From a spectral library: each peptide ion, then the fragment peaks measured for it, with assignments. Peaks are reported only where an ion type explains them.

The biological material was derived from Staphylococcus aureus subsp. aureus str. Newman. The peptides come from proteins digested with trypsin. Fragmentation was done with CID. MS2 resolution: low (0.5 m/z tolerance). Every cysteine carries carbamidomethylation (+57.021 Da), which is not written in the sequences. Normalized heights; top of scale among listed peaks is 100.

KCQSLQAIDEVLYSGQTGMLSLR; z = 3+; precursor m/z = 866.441
375.23	27	y3
488.29	14	y4
619.42	12	y5
636.94	23	b11(2+)
676.45	83	y6
677.48	20	y6 13C
693.47	15	b12(2+)
775.22	17	b13(2+)
777.48	35	y7
778.64	12	y7 13C
809.58	17	b14-H2O(2+)
818.24	39	b14(2+)
905.47	26	y8
906.64	19	y8 13C
961.58	55	b17(2+)
962.57	70	y9
963.52	15	y9 13C
1031.53	44	y10-H2O
1049.57	51	y10
1050.62	17	y10 13C
1055.59	21	b19(2+)
1112.39	100	b20(2+)
1155.87	34	b21(2+)
1203.34	21	b22-H2O(2+)
1212.46	50	b22(2+)
1272.65	12	b11
1385.77	14	b12
Confidence: secure

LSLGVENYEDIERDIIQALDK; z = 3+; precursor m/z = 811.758
452.35	2	b5-H2O
601.08	3	y10(2+)
657.61	4	y11(2+)
687.57	3	y6
715.18	5	y12(2+)
745.34	88	y19(3+)
774.24	6	y20(3+)
779.71	7	y13(2+)
861.20	13	y14(2+)
918.28	26	y15(2+)
973.85	12	y16-H2O(2+) or y16-NH3(2+)
982.81	97	y16(2+)
1032.39	25	y17(2+)
1060.88	100	y18(2+)
1117.41	37	y19(2+)
1160.96	15	y20(2+)
Confidence: secure

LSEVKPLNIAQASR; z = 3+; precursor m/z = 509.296
201.13	7	b2
312.28	3	b3-H2O
333.23	12	y3
429.23	5	b4
441.27	5	b8(2+)
443.02	9	y12(3+)
461.30	40	y4
497.82	19	b9(2+)
532.38	37	y5
549.43	12	y10(2+)
597.55	5	b11(2+)
598.94	21	y11(2+)
645.50	8	y6
654.53	17	b6 or y12-H2O(2+)
663.61	100	y12(2+)
707.03	45	y13(2+)
881.55	16	b8
969.74	4	y9
994.74	5	b9
Confidence: secure

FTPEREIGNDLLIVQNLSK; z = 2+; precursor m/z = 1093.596
461.37	15	y4
589.42	17	y5
688.51	32	y6
689.60	16	y6 13C
801.63	51	y7
856.63	27	y15(2+) or b7-NH3
873.57	22	b7
914.62	29	y8
969.60	67	y17(2+)
1027.61	87	y9
1028.73	52	y9 13C
1142.81	17	y10
1159.62	100	b10
1160.58	41	b10 13C
1313.92	22	y12
1357.84	14	a12
1368.79	15	b12-NH3
1385.90	83	b12
1386.77	45	b12 13C
1470.85	26	a13
1498.90	99	b13
1499.93	39	b13 13C
1598.01	84	b14
1598.97	65	b14 13C
Confidence: secure